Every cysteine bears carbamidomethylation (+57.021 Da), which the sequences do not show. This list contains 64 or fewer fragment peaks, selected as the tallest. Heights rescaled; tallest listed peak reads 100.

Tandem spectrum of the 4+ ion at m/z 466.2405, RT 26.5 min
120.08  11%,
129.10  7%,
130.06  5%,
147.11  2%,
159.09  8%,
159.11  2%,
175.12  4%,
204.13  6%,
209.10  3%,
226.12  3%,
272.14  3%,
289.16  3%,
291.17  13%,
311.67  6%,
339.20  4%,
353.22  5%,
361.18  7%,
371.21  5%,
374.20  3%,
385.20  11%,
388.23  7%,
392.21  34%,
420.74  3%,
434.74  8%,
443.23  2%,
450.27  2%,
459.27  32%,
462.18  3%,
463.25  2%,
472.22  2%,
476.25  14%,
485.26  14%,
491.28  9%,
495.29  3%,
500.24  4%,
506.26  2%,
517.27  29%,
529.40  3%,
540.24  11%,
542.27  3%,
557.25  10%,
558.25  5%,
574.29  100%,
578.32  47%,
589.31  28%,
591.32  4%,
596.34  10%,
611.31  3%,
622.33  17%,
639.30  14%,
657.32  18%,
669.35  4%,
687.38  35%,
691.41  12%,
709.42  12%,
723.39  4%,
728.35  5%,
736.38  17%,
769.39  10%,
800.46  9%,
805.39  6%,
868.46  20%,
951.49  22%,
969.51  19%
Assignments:
147.11 y1
204.13 y2
291.17 y3
392.21 y4
491.28 y5
578.32 y6
622.33 b6
311.67 b6^2
769.39 b7
385.20 b7^2
868.46 b8
434.74 b8^2
969.51 b9
485.26 b9^2
129.10 y1-H2O
374.20 y4-H2O
353.22 b4-NH3
951.49 b9-H2O
476.25 b9-H2O^2
120.08 Imm-F
159.09 Imm-W
Call: KLGAN(+0.98)HFVTWESVTSGK 90%
PTMs: deamidation on N5
Formula: C84H128N22O26
Mass error: -2.2 ppm
Intensity explained: 39%
Cleavages seen: 10 of 16
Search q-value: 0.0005
Protein match: Enoyl reductase (ER) domain-containing protein (PPAR00522_LOCUS15430, A0A7S0VAU5)
Position in protein: 290-306
Neutral mass: 1860.933 Da
Order not shown by the fragments: K1-H6, W10-E11

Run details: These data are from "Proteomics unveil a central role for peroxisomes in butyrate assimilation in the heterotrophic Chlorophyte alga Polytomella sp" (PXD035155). The sample was prepared from Polytomella sp. SAG 198.80. Experimental condition: strain: SAG 198.80; material: cells; medium: HBP medium with butyrate (1 gC/L); time: exponential growth phase. The enzyme used for digestion was trypsin. Analysis was carried out on Q Exactive HF.